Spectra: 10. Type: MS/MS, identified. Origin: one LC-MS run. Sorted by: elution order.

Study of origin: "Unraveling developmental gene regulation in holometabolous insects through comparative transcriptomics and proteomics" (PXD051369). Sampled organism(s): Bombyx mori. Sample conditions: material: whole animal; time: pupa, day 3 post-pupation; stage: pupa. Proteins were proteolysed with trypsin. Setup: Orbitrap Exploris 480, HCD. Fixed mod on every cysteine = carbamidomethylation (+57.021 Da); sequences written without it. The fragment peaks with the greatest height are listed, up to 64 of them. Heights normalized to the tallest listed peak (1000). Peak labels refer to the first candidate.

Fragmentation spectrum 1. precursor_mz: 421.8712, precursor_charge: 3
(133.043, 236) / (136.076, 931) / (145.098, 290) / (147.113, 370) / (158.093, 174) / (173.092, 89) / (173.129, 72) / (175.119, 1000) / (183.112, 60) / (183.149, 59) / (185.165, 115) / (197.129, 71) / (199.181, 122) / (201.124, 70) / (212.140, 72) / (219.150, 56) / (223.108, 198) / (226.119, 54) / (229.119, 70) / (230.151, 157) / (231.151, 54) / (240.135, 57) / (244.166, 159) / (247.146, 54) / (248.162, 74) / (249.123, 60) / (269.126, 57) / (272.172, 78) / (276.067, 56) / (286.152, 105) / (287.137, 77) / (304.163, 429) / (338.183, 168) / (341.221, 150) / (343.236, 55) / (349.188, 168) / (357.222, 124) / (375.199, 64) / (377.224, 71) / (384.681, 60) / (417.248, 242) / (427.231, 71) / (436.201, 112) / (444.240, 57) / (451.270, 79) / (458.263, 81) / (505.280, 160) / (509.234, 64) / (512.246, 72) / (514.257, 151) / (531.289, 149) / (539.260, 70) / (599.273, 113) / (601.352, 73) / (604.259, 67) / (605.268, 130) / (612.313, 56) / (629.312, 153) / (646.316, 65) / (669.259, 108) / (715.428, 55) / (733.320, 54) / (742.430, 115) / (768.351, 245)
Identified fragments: 175.119 y1; 304.163 y2; 417.248 y3; 531.289 y4; 646.316 y5; 230.151 b2; 343.236 b3; 458.263 b4; 733.320 b6; 158.093 y1-NH3; 286.152 y2-H2O; 287.137 y2-NH3; 514.257 y4-NH3; 212.140 b2-H2O; 133.043 imm. C(cam)
Interpretation: TKLDCDNLER
Est. probability: 0.99
Bond coverage: 8 of 9

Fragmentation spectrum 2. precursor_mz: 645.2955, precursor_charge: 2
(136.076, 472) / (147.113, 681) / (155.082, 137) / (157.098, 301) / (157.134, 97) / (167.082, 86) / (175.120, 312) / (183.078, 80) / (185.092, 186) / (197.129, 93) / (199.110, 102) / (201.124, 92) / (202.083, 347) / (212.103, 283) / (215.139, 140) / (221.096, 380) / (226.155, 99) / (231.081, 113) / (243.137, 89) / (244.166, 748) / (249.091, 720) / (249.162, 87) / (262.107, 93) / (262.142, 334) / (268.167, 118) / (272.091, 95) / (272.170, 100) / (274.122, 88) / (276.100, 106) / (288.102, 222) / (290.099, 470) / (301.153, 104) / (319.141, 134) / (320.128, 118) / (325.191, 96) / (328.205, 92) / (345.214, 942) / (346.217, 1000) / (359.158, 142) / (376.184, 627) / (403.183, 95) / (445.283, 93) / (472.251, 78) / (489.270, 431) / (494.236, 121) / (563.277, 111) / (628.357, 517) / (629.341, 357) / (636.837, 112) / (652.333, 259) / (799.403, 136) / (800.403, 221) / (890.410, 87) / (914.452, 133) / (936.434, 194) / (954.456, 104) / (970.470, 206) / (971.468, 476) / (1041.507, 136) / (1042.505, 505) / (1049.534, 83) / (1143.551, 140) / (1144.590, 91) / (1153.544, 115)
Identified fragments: 147.113 y1; 262.142 y2; 376.184 y3; 489.270 y4; 652.333 y5; 799.403 y6; 970.470 y8; 1041.507 y9; 249.091 b2; 320.128 b3; 359.158 y3-NH3; 185.092 b2-CH4SO; 231.081 b2-H2O; 221.096 a2; 319.141 GNF internal; 136.076 imm. Y
Interpretation: M(+15.99)TAGNFYINDK
Est. probability: 0.99
Bond coverage: 8 of 10

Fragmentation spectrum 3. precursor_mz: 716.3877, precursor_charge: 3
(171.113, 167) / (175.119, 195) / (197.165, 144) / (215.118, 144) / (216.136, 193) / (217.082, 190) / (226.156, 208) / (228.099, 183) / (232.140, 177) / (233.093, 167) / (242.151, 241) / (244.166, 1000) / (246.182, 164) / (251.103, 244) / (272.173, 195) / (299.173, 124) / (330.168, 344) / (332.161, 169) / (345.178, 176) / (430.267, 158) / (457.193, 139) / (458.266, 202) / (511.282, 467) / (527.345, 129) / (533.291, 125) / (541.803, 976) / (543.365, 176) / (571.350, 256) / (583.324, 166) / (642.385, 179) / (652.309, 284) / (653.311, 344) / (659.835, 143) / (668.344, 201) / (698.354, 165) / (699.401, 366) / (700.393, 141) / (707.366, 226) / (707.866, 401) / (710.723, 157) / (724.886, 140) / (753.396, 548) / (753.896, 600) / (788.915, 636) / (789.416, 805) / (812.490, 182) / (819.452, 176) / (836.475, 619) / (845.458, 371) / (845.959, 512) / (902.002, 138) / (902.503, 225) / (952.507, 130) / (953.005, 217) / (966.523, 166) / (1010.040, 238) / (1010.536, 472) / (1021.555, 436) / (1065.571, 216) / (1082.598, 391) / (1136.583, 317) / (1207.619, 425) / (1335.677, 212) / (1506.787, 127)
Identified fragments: 244.166 y2; 583.324 y5; 836.475 y7; 1021.555 y9; 511.282 y9++; 1136.583 y10; 1207.619 y11; 1335.677 y12; 668.344 y12++; 724.886 y13++; 753.396 y14++; 788.915 y15++; 845.458 y16++; 902.002 y17++; 966.523 y18++; 1010.040 y19++; 216.136 b2; 345.178 b3; 458.266 b4; 571.350 b5; 642.385 b6; 699.401 b7; 812.490 b8; 952.507 b18++; 226.156 y2-H2O; 819.452 y7-NH3; 659.835 y12-NH3++; 430.267 a4; 710.723 parent-NH3+++; 171.113 GL internal; 217.082 SE internal; 242.151 LQ internal; 299.173 GLQ internal; 330.168 SEL internal; 753.896 y14++ M+1; 789.416 y15++ M+1; 845.959 y16++ M+1; 902.503 y17++ M+1; 953.005 b18++ M+1; 1010.536 y19++ M+1
Interpretation: KSELLAGLQADGQPRPNQPK
Est. probability: 0.90
Bond coverage: 14 of 19

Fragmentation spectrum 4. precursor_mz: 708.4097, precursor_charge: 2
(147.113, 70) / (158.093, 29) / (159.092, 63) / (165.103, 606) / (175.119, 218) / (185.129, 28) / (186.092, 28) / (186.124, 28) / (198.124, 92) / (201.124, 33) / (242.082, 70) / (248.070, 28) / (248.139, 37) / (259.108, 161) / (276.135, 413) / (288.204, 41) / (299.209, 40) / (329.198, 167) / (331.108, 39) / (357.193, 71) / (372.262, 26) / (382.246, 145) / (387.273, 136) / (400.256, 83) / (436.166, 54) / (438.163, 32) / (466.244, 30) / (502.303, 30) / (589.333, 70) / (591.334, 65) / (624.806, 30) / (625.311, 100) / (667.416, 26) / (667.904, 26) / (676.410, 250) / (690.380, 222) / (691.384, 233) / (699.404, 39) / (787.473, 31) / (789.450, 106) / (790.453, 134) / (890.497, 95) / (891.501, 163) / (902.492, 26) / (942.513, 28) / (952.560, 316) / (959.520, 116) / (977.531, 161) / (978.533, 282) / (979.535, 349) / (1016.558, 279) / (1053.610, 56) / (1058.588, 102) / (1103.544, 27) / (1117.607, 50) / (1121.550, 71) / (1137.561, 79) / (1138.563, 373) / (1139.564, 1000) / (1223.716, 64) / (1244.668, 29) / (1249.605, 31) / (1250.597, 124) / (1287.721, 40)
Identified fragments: 175.119 y1; 288.204 y2; 591.334 y5; 1016.558 y9; 1117.607 y10; 1287.721 y12; 186.124 b2; 299.209 b3; 400.256 b4; 158.093 y1-NH3; 952.560 y9-CH4SO; 1053.610 y10-CH4SO; 1223.716 y12-CH4SO; 382.246 b4-H2O; 372.262 a4; 676.410 parent-CH4SO++; 699.404 parent-H2O++
Interpretation: KGLTPSQIGVM(+15.99)LR
Est. probability: 0.90
Bond coverage: 7 of 12
Further peaks fit a co-eluting peptide: FQCSTVTSDVLR [z=2] - 276.135 b2; 387.273 y3; 436.166 b3; 502.303 y4; 589.333 y5; 690.380 y6; 789.450 y7; 890.497 y8; 977.531 y9; 1137.561 y10

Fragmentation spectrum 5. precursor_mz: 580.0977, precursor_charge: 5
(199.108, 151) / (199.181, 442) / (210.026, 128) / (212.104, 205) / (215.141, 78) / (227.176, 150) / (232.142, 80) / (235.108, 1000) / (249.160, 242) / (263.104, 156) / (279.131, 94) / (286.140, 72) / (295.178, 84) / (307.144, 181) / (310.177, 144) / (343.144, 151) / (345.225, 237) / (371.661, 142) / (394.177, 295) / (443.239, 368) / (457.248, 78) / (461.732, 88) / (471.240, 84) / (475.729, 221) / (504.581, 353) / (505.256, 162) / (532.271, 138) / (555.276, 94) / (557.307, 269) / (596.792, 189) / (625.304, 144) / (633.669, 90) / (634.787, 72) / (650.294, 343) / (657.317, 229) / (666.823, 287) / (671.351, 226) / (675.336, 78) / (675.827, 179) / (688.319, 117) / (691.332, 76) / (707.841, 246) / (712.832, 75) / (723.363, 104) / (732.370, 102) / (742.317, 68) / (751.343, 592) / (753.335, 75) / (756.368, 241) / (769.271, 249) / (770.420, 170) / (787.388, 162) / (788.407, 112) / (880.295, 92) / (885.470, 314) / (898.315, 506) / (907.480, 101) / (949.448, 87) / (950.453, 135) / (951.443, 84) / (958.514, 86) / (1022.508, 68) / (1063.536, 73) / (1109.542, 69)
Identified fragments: 307.144 y2; 394.177 y3; 650.294 y6; 751.343 y7; 688.319 b6; 787.388 b7; 950.453 b8; 475.729 b8++; 1063.536 b9; 532.271 b9++; 596.792 b10++; 625.304 b11++; 675.827 b12++; 732.370 b13++; 958.514 b17++; 666.823 b12-H2O++; 723.363 b13-H2O++; 343.144 PNM internal; 471.240 KPNM internal
Interpretation: ALNDHHVYLEGTLLKPNMVTAGQSCK
Est. probability: 0.99
Bond coverage: 13 of 25
Further peaks fit a co-eluting peptide: ILPTGFSDHVNPDGIR [z=3] - 227.176 b2; 345.225 y3; 557.307 y5; 671.351 y6; 770.420 y7; 907.480 y8; 1022.508 y9; 1109.542 y10

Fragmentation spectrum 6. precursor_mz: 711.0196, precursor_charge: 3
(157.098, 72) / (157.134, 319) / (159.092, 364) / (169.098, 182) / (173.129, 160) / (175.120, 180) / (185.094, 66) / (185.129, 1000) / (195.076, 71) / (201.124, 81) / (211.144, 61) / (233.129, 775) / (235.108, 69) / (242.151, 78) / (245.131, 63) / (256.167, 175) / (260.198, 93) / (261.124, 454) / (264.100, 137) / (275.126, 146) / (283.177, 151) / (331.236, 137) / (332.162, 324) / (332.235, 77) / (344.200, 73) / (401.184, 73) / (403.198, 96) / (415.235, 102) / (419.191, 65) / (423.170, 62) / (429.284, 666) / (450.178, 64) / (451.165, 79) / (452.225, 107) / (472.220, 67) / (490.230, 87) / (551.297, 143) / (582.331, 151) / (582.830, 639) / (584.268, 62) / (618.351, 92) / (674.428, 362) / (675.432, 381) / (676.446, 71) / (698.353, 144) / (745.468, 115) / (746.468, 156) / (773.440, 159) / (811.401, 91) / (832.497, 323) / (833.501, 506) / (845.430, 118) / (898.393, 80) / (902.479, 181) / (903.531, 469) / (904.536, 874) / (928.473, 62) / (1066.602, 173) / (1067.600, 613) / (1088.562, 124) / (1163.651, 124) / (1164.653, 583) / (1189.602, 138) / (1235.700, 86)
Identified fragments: 332.235 y3; 429.284 y4; 773.440 y7; 902.479 y8; 1088.562 y9; 1189.602 y10; 584.268 b6; 811.401 b8; 195.076 b2-NH3; 159.092 imm. W
Interpretation: NPDGSLNLMTWECAIPGKK
Est. probability: 0.90
Bond coverage: 8 of 18

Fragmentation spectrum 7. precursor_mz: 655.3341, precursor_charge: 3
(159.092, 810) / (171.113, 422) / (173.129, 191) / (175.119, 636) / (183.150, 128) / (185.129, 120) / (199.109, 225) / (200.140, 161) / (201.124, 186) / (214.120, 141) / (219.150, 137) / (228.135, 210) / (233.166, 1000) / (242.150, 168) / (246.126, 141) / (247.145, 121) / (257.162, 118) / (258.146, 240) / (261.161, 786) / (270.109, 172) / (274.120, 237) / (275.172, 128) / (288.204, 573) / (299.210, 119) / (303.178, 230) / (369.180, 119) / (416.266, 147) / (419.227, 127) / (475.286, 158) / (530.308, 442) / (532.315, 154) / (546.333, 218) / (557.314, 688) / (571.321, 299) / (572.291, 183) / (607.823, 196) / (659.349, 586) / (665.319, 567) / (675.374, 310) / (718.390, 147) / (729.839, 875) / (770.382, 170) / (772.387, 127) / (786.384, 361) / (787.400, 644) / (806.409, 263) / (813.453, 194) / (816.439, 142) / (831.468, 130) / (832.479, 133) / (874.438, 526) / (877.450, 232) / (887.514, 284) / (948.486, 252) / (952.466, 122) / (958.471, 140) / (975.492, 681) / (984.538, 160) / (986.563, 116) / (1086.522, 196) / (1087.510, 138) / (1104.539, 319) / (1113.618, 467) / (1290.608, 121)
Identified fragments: 175.119 y1; 303.178 y2; 416.266 y3; 530.308 y4; 659.349 y5; 787.400 y6; 874.438 y7; 975.492 y8; 1104.539 y9; 1290.608 y10; 261.161 b2; 770.382 y6-NH3; 958.471 y8-NH3; 1086.522 y9-H2O; 1087.510 y9-NH3; 233.166 a2; 171.113 GL internal; 173.129 LS-CO internal; 200.140 NL-CO internal; 201.124 LS internal; 214.120 VGG internal; 219.150 FV-CO internal; 228.135 NL internal; 242.150 LQ internal; 246.126 SW-CO internal; 247.145 FV internal; 258.146 GLS internal; 274.120 SW internal; 159.092 imm. W
Interpretation: LFVGGLSWETSQENLQR
Est. probability: 0.99
Bond coverage: 11 of 16
Further peaks fit a co-eluting peptide: KYTHLHAEYADEIVAAMEASIQK [z=4] - 275.172 y2; 475.286 y4; 806.409 y7; 877.450 y8; 948.486 y9

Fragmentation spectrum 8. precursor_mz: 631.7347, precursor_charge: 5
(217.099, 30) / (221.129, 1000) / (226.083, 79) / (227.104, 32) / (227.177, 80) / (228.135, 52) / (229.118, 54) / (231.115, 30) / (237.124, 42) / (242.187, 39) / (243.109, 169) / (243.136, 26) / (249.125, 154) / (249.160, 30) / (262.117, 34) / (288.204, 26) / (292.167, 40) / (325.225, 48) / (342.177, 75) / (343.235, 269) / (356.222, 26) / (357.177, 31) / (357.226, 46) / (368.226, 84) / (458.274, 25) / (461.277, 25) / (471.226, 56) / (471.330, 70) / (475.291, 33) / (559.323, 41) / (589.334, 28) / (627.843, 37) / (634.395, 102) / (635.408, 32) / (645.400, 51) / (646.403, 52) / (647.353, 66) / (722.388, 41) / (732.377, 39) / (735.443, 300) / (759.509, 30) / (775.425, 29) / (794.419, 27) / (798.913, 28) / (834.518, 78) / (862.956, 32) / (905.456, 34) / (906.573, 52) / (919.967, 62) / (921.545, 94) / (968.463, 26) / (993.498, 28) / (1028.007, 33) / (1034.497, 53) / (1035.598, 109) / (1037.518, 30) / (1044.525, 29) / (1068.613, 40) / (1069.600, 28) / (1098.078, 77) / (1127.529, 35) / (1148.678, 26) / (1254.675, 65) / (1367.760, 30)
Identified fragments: 343.235 y3; 471.330 y4; 634.395 y5; 735.443 y6; 368.226 y6++; 834.518 y7; 921.545 y8; 461.277 y8++; 1068.613 y9; 1254.675 y11; 627.843 y11++; 1367.760 y12; 862.956 y15++; 1098.078 y19++; 732.377 y19+++; 249.125 b2; 325.225 y3-H2O; 231.115 b2-H2O; 221.129 a2; 227.104 PE internal; 228.135 QV internal; 229.118 VE internal; 242.187 IK internal; 243.109 NQ internal; 243.136 EI internal; 292.167 YK internal; 342.177 NQV internal; 357.177 QVE internal; 471.226 PEMI internal
Interpretation: TFNQVEIKPEMIGHYLGEFSVTYKPVK
Est. probability: 0.90
Bond coverage: 12 of 26

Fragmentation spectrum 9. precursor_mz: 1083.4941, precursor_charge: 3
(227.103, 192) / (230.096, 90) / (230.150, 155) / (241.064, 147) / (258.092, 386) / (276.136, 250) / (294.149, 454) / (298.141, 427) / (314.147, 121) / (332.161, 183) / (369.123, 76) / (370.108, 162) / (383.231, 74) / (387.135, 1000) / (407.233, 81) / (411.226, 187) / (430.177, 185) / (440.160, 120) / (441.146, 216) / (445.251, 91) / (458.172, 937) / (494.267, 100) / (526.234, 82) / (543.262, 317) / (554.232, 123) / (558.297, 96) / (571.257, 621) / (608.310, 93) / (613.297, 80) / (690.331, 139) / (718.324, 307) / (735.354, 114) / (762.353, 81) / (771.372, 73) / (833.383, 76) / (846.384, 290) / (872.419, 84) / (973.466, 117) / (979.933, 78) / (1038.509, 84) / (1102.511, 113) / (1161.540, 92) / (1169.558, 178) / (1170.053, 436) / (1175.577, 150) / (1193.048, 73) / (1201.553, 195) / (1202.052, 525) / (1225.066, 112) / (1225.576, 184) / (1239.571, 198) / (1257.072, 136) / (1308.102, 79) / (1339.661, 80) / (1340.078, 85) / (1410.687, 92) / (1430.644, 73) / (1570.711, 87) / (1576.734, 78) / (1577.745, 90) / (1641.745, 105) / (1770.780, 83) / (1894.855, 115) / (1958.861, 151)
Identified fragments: 294.149 y2; 407.233 y3; 494.267 y4; 608.310 y5; 771.372 y6; 872.419 y7; 973.466 y8; 1102.511 y9; 1239.571 y10; 1201.553 y21++; 258.092 b2; 387.135 b3; 458.172 b4; 571.257 b5; 718.324 b6; 846.384 b7; 230.150 y2-CH4SO; 1038.509 y9-CH4SO; 1175.577 y10-CH4SO; 1257.072 y22-NH3++; 369.123 b3-H2O; 440.160 b4-H2O; 230.096 a2; 430.177 a4; 543.262 a5; 690.331 a6; 227.103 PE internal; 276.136 FQ internal; 298.141 PEA internal; 332.161 PSF internal; 411.226 PEAL internal; 558.297 PEALF internal; 1202.052 y21++ M+1
Interpretation: CPEALFQPSFLGMEACGIHETTYNSIM(+15.99)K with an M+1 precursor
Est. probability: 0.90
Bond coverage: 15 of 27

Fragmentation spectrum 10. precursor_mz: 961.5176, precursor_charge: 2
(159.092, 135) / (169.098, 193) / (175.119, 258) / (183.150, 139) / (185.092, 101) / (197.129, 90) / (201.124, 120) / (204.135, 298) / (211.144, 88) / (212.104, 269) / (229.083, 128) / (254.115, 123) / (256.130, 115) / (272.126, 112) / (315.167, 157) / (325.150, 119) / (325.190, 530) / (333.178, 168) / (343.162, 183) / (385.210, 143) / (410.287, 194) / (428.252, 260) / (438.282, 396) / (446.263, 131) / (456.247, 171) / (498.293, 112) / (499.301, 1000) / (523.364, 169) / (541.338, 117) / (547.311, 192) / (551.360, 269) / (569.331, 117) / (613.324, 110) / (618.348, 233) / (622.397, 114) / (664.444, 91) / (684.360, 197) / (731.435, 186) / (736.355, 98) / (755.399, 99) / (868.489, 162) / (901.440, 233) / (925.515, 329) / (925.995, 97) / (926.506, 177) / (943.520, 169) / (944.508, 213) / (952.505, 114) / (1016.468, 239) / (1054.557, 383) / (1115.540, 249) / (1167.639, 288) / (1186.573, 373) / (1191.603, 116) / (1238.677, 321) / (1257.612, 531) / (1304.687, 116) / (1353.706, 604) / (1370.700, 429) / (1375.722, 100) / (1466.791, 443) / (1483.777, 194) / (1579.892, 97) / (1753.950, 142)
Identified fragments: 204.135 y2; 333.178 y3; 446.263 y4; 547.311 y5; 618.348 y6; 731.435 y7; 925.515 y9; 1167.639 y11; 1238.677 y12; 1353.706 y13; 1466.791 y14; 1753.950 y17; 925.995 y18++; 169.098 b2; 256.130 b3; 343.162 b4; 456.247 b5; 569.331 b6; 684.360 b7; 755.399 b8; 868.489 b9; 1191.603 b12; 1304.687 b13; 1375.722 b14; 315.167 y3-H2O; 428.252 y4-H2O; 325.150 b4-H2O; 541.338 a6; 952.505 parent-H2O++; 185.092 PS internal; 201.124 SL internal; 254.115 PSS-H2O internal; 272.126 PSS internal; 385.210 PSSL internal; 498.293 PSSLL internal; 613.324 PSSLLD internal
Interpretation: APSSLLDALEGHLATLEGK
Est. probability: 0.99
Bond coverage: 16 of 18